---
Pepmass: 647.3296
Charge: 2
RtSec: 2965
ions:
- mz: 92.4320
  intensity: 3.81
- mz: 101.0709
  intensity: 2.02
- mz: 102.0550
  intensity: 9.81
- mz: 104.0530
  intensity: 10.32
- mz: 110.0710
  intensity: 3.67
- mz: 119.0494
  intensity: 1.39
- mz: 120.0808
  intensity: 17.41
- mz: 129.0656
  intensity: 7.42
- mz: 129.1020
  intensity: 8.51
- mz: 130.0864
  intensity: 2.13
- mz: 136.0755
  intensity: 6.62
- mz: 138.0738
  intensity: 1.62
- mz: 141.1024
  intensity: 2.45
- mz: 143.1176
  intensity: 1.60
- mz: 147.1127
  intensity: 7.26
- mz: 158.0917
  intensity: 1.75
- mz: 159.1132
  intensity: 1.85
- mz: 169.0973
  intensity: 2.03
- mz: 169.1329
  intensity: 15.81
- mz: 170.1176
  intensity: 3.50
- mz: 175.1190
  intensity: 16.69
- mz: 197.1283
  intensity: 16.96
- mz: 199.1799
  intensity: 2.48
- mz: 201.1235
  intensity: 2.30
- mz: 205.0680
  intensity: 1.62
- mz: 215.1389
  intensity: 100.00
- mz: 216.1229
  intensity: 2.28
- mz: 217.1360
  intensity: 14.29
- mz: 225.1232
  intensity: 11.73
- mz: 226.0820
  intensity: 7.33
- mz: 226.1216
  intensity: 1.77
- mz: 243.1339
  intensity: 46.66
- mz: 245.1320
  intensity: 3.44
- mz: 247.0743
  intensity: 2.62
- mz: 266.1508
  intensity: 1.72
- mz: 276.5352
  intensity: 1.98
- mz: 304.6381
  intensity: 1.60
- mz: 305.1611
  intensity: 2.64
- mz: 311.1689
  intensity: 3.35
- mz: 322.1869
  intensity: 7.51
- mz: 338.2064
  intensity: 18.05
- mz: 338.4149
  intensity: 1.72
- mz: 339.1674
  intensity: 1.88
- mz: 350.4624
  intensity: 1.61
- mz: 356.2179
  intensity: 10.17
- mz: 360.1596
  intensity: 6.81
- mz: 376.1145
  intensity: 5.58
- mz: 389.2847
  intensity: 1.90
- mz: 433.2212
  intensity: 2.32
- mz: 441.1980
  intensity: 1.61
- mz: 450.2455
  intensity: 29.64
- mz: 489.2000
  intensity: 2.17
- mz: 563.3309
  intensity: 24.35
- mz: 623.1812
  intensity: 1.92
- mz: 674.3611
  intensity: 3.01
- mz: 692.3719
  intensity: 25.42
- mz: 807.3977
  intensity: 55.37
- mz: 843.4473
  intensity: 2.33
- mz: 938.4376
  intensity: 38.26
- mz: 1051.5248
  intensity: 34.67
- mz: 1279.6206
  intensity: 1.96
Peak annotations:
* 215.1389 = a2
* 807.3977 = y7
* 243.1339 = b2
* 938.4376 = y8
* 1051.5248 = y9
* 450.2455 = y4
* 692.3719 = y6
* 563.3309 = y5
* 338.2064 = b3-H2O
* 120.0808 = immonium F
* 175.1190 = y1
* 217.1360 = LM-CO internal
* 225.1232 = b2-H2O
* 104.0530 = immonium M
* 356.2179 = b3
* 102.0550 = a1
* 322.1869 = y2
* 129.0656 = GA internal
* 360.1596 = LMD internal
* 376.1145 = MDE internal
* 245.1320 = LM internal
* 674.3611 = y6-H2O
* 305.1611 = y2-NH3
* 247.0743 = MD internal
* 433.2212 = y4-NH3
* 489.2000 = LMDE internal
* 101.0709 = GA-CO internal
* 158.0917 = y1-NH3
Shortlist: {"EILMDELGAFR": "very strong"}
Mods: none | Formula: C57H92N14O18S | Precursor error: +0.9 ppm | Explained intensity: 81% | Bonds covered: 8 of 10 | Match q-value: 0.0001 | Measured neutral mass: 1292.645 Da

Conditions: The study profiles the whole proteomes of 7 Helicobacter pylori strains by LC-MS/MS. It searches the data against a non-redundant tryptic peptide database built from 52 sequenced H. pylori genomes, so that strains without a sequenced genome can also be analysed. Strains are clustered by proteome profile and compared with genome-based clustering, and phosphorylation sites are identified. Recorded for this sample: organism: Helicobacter pylori. Digestion enzyme: trypsin.